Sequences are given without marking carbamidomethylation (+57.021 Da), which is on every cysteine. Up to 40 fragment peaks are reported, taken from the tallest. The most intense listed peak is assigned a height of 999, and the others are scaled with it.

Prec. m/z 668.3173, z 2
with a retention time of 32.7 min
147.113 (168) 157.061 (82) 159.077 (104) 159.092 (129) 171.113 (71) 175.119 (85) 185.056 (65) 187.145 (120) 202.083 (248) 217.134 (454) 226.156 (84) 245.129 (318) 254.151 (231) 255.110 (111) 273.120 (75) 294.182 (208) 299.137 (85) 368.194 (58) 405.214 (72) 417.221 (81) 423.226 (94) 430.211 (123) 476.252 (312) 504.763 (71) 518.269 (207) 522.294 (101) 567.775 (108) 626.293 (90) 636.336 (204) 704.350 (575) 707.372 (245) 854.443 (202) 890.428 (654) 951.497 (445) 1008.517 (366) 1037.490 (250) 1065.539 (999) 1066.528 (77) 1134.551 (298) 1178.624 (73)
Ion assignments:
ion	m/z
W immonium	159.092
y1+	175.119
b2-NH3+	185.056
b2+	202.083
b3+	299.137
y3+	417.221
y4+	518.269
y8++	567.775
y5+	704.350
y6+	890.428
y7+	1037.490
y8+	1134.551
Best hit: SNPFWWTNQR, 0.99
Modified residues: none
Chemical formula: C62H82N18O16
Error: +3.3 ppm
Cleavages seen: 7 of 9
Precursor neutral mass: 1334.620 Da

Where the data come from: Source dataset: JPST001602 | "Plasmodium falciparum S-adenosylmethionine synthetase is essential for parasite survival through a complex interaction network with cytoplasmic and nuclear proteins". Recorded for this sample: organism: Plasmodium falciparum; strain: NF54; extract: streptavidin pull-down of biotinylated proteins; method: nanoLC-MS/MS Orbitrap Exploris 480 DDA positive mode. Peptides were produced with trypsin as the protease. How were the ions fragmented? By HCD.